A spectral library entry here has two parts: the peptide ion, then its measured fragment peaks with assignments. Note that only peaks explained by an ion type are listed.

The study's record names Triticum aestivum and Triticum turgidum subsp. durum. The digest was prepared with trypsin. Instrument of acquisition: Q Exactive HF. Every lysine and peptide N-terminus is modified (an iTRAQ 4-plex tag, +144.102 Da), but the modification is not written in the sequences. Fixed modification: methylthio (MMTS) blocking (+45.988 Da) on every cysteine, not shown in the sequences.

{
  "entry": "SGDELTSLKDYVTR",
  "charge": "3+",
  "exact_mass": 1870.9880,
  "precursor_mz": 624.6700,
  "mz": [136.075,145.109,175.119,232.141,404.189,533.232,538.296,646.320,653.324,749.391,925.514,1125.635,1226.693,1334.698,1339.769,1468.812,1596.829,1640.850,1871.989],
  "rel": [16,45,46,22,63,38,84,24,30,17,24,54,59,87,49,83,30,47,999],
  "label": ["immonium Y","intact tag","y1","b1","b3","b4","y4","b5","y5","b11^2","y6","y8","y9","b10","y10","y11","b12","y13","prec"]
}
Estimated probability: 99%

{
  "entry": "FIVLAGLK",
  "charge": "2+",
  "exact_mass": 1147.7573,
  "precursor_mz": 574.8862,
  "mz": [120.081,145.109,291.214,405.260,504.327,532.355,645.439,744.505,857.590],
  "rel": [613,851,999,374,753,552,481,379,257],
  "label": ["immonium F","intact tag","y1","b2","b3","y4","y5","y6","y7"]
}
Estimated probability: 99%

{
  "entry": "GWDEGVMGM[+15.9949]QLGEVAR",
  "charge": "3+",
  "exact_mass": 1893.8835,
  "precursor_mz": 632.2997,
  "mz": [101.071,104.053,145.109,175.119,187.071,202.130,246.157,286.140,345.223,388.207,474.271,503.235,531.286,644.375,689.299,755.396,760.373,772.426,788.368,919.409],
  "rel": [138,189,154,290,94,91,131,94,181,68,72,577,999,523,825,201,240,285,932,113],
  "label": ["immonium Q","immonium M","intact tag","y1","int(EG)","b1","y2","int(EGV)","y3","b2","y4","b3","y5","y6","b5","y7-NH3","a6","y7","b6","b7"]
}
Estimated probability: 90%
Close rivals: GWDEGVM[+15.9949]GMQLGEVAR (10%)